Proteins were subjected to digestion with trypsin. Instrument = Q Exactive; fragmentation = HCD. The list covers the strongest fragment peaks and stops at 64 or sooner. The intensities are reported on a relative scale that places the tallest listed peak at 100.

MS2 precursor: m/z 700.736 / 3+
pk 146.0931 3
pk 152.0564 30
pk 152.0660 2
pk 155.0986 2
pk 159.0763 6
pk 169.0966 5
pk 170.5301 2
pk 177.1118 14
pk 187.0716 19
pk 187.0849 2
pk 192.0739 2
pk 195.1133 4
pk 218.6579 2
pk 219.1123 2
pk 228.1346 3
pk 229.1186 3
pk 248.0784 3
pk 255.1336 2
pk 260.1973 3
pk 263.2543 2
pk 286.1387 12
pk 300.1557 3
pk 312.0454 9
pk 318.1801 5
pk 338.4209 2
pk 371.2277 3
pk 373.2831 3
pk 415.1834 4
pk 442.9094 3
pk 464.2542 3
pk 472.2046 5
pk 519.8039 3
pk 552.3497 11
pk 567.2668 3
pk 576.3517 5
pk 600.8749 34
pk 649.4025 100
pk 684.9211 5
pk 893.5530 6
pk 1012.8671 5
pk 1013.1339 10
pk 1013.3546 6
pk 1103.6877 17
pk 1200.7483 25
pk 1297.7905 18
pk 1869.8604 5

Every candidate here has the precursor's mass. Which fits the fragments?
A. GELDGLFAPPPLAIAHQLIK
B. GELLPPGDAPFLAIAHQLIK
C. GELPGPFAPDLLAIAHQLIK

A, peptide GELDGLFAPPPLAIAHQLIK. The number of matched b and y ions is 14 for A, 5 for B and 5 for C.

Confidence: very strong
Annotation: 159.0763 = a2 | 169.0966 = internal-AP | 187.0716 = b2 | 195.1133 = internal-PP | 219.1123 = internal-FA | 229.1186 = internal-LD | 260.1973 = y2 | 286.1387 = internal-LDG | 300.1557 = b3 | 318.1801 = internal-GLF | 373.2831 = y3 | 415.1834 = b4 | 472.2046 = b5 | 552.3497 = y10^2 | 600.8749 = y11^2 | 649.4025 = y12^2 | 684.9211 = y13^2 | 893.5530 = y8 | 1103.6877 = y10 | 1200.7483 = y11 | 1297.7905 = y12